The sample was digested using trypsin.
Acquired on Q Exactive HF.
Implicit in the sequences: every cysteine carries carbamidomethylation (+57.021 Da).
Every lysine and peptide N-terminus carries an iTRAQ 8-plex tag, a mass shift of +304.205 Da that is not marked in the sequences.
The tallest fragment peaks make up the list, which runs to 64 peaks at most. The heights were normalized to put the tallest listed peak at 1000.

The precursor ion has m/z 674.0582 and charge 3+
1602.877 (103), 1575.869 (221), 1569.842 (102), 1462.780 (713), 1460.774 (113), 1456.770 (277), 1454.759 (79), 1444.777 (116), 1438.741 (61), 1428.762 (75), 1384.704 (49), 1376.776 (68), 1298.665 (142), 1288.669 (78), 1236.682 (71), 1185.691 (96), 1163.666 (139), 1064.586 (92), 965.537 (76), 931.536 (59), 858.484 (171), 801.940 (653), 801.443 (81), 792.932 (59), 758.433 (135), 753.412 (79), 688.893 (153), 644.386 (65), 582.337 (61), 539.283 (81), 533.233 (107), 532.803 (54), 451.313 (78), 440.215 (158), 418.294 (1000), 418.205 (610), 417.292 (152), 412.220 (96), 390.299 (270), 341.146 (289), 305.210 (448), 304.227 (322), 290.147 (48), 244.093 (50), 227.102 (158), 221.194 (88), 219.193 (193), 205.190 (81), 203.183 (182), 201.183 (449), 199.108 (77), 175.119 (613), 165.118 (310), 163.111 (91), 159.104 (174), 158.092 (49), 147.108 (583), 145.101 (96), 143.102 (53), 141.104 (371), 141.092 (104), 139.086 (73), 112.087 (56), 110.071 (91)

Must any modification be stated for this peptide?
Modifications to report: none.

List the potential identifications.
LPENVVVKDQDR
Posterior probability: 99%

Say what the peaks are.
immonium R-NH3 112.087 | y1-NH3 158.092 | y1 175.119 | y2 290.147 | cleaved tag 305.210 | int. PEN 341.146 | a1 390.299 | y3 418.205 | b1 418.294 | int. PENV 440.215 | y6 2+ 532.803 | y4 533.233 | int. PENVV 539.283 | y7 2+ 582.337 | b3 644.386 | y9 2+ 688.893 | y10 2+ 753.412 | b4 758.433 | y11-H2O 2+ 792.932 | y11 2+ 801.940 | y5 965.537 | y6 1064.586 | y7 1163.666 | y9 1376.776 | y11 1602.877

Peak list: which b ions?
b1, b3 and b4.

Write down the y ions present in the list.
y1, y2, y3, y4, y5, y6, y7, y9, y10 and y11.

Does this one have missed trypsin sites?
1 found, after K8.